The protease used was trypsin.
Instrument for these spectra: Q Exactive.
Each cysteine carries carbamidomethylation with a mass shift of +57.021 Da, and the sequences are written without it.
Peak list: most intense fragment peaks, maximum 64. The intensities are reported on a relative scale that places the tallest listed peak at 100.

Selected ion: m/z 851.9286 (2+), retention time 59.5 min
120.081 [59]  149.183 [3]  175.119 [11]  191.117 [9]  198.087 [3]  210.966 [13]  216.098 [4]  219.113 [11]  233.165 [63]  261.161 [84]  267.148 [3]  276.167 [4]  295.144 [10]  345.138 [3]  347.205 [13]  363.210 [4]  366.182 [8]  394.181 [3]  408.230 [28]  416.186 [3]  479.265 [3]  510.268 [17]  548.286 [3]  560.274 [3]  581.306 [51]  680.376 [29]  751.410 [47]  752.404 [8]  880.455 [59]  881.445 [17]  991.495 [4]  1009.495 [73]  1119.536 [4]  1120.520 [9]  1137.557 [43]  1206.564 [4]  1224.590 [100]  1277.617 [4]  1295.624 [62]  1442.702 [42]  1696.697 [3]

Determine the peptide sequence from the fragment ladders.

Precursor at m/z 851.9286 and 2+, hence neutral mass 1701.843 Da.

From a start of water plus a proton (19.018), the y ions read from the C-terminal end:
y1 175.119: +156.101 = R
y2 276.167: +101.048 = T
y3 347.205: +71.038 = A
y4 510.268: +163.063 = Y
y5 581.306: +71.038 = A
y6 680.376: +99.070 = V
y7 751.410: +71.034 = A
y8 880.455: +129.045 = E
y9 1009.495: +129.040 = E
y10 1137.557: +128.062 = Q
y11 1224.590: +87.033 = S
y12 1295.624: +71.034 = A
y13 1442.702: +147.078 = F
Going from the last y ion to the whole peptide (MH+): 260.15 = tentatively F + L/I, order unknown

Start at 1.007 (a proton) and follow the b series from the N-terminus:
b2 261.161: +260.154 = tentatively F + L/I, order unknown
b3 408.230: +147.069 = F
b4 479.265: +71.035 = A

Reading, N- to C-terminus: [260.154 Da]FASQEEAVAYATR (unresolved stretches are given as masses).

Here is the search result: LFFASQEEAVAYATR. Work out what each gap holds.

- LF: calculated 260.152, observed 260.154
Whole peptide: calculated 1701.836 Da, measured 1701.843.

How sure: 0.99
Peak annotations: 175.119 (y(1)); 276.167 (y(2)); 347.205 (y(3)); 510.268 (y(4)); 581.306 (y(5)); 680.376 (y(6)); 751.410 (y(7)); 880.455 (y(8)); 1009.495 (y(9)); 1137.557 (y(10)); 1224.590 (y(11)); 1295.624 (y(12)); 1442.702 (y(13)); 261.161 (b(2)); 408.230 (b(3)); 479.265 (b(4)); 991.495 (y(9)-H2O); 1119.536 (y(10)-H2O); 1120.520 (y(10)-NH3); 560.274 (y(10)-H2O(2+)); 1277.617 (y(12)-H2O); 548.286 (b(5)-H2O); 233.165 (a(2)); 191.117 (internal-FA-CO); 198.087 (internal-SQ-H2O); 216.098 (internal-SQ); 219.113 (internal-FA); 267.148 (internal-FF-CO); 295.144 (internal-FF); 366.182 (internal-FFA); 120.081 (imm(F))